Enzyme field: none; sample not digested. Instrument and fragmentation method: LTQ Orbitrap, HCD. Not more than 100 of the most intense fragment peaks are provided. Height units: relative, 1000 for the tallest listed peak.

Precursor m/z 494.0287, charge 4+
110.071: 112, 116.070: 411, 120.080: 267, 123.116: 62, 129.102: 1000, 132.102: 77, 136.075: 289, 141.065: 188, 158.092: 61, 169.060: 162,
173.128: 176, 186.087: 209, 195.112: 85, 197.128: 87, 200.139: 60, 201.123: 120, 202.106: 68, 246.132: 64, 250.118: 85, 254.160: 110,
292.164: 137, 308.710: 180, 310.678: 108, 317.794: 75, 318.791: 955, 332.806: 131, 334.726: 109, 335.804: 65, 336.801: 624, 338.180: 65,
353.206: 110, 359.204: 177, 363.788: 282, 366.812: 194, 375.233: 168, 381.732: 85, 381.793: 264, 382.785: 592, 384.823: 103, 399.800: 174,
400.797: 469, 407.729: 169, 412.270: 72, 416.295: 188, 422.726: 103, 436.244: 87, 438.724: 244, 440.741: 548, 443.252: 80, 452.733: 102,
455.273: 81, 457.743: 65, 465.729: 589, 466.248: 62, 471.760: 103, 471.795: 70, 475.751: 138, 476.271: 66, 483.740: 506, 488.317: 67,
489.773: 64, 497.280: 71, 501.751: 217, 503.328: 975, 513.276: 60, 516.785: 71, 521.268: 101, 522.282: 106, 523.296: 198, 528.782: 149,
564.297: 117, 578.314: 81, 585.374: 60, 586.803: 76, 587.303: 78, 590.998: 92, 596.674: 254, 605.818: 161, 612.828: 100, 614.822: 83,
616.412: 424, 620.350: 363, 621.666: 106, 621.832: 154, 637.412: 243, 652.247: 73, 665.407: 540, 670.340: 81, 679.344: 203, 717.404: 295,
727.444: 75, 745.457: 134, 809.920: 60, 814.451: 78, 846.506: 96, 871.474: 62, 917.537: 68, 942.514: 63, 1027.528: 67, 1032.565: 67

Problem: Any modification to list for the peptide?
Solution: No, there is none to report.

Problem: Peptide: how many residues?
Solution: Length: 17 residues.

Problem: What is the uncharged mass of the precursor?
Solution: It comes to 1972.086 Da, via (m/z − 1.00728) × 4.

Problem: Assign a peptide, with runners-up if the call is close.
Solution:
#1 ANPRKFNLDATELSIRK	confident, 99%

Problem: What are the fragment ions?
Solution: {"y_1-H2O": 129.102, "y_4": 503.328, "y_5": 616.412, "immonium F": 120.080, "y_15+++": 596.674, "b_2": 186.087, "b_12++": 679.344, "y_3": 416.295, "y_5++": 308.710, "b_2-NH3": 169.060, "b_11-H2O++": 605.818, "y_11-NH3++": 621.832, "b_9++": 528.782, "y_6": 745.457, "b_10++": 564.297, "y_7": 846.506, "b_11++": 614.822, "b_12-H2O++": 670.340, "internal ELSI": 443.252, "y_6-H2O": 727.444, "y_9++": 516.785, "y_8": 917.537, "y_9": 1032.565, "y_16++++": 476.271, "precursor-NH3++++": 489.773, "y_16-H2O++": 942.514, "a_2": 158.092, "y_3-NH3++": 200.139}